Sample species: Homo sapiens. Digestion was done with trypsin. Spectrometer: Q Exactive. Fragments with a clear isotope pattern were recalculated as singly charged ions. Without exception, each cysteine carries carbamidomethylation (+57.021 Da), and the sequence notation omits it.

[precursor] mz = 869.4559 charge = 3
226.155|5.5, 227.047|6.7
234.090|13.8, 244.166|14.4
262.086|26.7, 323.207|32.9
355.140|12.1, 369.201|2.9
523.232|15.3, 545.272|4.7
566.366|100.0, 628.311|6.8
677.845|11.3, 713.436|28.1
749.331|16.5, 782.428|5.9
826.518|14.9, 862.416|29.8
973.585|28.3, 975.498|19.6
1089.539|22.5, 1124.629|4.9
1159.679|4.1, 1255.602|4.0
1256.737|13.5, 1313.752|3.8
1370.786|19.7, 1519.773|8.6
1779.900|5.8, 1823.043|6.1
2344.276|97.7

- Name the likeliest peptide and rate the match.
  1) TCPPCPAPELLGGPSVFLFPPKPK, 0.99

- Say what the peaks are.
  * 226.155 = y_2-H2O
* 234.090 = a_2
* 244.166 = y_2
* 262.086 = b_2
* 323.207 = int PPK
* 355.140 = int CPP
* 523.232 = int PPCPA
* 566.366 = y_5
* 713.436 = y_6
* 782.428 = y_22+++
* 826.518 = y_7
* 973.585 = y_8
* 1159.679 = y_10
* 1256.737 = y_11
* 1313.752 = y_12
* 1370.786 = y_13
* 1823.043 = y_17